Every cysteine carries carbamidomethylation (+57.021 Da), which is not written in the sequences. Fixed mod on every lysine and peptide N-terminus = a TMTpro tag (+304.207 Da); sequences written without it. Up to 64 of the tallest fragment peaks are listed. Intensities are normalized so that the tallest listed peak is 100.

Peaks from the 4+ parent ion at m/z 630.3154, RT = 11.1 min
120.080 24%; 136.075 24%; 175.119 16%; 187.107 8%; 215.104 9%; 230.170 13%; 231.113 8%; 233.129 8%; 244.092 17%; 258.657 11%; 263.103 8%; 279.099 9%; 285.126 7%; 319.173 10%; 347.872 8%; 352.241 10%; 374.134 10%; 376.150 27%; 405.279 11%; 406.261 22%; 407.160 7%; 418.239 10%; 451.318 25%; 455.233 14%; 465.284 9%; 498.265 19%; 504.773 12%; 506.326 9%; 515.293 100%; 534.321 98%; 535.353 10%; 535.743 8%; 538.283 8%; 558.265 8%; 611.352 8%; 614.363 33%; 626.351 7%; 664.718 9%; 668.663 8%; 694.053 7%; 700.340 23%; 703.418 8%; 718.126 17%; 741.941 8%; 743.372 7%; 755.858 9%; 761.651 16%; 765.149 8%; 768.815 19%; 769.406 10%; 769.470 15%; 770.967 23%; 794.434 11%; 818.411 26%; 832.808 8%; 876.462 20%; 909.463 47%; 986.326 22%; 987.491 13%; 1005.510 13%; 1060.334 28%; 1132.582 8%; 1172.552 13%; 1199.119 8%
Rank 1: TQPYDVYDQVEFDVPVGSR
Match probability: 0.99
PTMs: only the fixed ones; Precursor mass error: -0.9 ppm; Share of listed intensity explained: 53%; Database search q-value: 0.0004; Protein: NADH dehydrogenase [ubiquinone] iron-sulfur protein 2, mitochondrial (NDUFS2, O75306); Species: Homo sapiens; Precursor neutral mass: 2517.232 Da; Residues the ladder does not order: P3-Y4, Y7-V10, F12-D13, G17-S18
Annotated peaks:
ion	m/z
F immonium	120.080
Y immonium	136.075
y1	175.119
internal-DV-28	187.107
internal-DV	215.104
internal-DQ	244.092
internal-FD	263.103
internal-YD	279.099
y3	319.173
internal-PYD	376.150
b1	406.261
y4	418.239
y5-17	498.265
a2	506.326
y5	515.293
b2	534.321
y6	614.363
y13^2	755.858
b4	794.434
y8	876.462
b5	909.463
y9-18	987.491
y9	1005.510

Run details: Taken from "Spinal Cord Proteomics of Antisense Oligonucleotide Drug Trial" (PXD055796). The biological source of the sample is Homo sapiens. The proteins had been digested by trypsin. Mass spectrometer: Orbitrap Astral. Fragmentation method: HCD.